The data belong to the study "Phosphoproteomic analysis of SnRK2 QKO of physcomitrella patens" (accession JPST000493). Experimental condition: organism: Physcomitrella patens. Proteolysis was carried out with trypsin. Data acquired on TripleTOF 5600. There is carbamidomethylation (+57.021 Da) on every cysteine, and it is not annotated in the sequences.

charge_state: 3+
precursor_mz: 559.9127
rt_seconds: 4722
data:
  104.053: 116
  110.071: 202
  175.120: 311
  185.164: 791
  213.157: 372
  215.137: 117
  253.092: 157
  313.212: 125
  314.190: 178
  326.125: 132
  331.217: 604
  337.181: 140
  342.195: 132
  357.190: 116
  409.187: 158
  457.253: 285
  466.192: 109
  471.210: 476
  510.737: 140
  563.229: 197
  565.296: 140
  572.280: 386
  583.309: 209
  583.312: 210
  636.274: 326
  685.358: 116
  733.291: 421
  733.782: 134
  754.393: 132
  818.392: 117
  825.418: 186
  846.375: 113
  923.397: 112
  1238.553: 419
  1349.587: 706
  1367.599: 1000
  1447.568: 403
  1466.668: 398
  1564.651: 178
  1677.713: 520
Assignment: IVEIS[Phospho]DGEGDHDRR
Assignment confidence: almost certain, 99%
Chemical formula: C64H105N22O29P
Error: +0.4 ppm
Share of listed intensity explained: 60%
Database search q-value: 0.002
Measured neutral mass: 1676.716 Da
Residues the ladder does not order: E3-D6, G7-D10, H11-D12
Labelled peaks:
110.071: immonium H
175.120: y1
185.164: a2
213.157: b2
253.092: DH internal
313.212: y2-H2O
314.190: y2-NH3
331.217: y2
471.210: y8(2+)
563.229: y10-H3PO4(2+)
565.296: y4-H2O
583.309: y4
733.291: y12(2+)
923.397: y8-H2O
1238.553: y11-H3PO4
1367.599: y12-H3PO4
1447.568: y12-H2O
1466.668: y13-H3PO4
1564.651: y13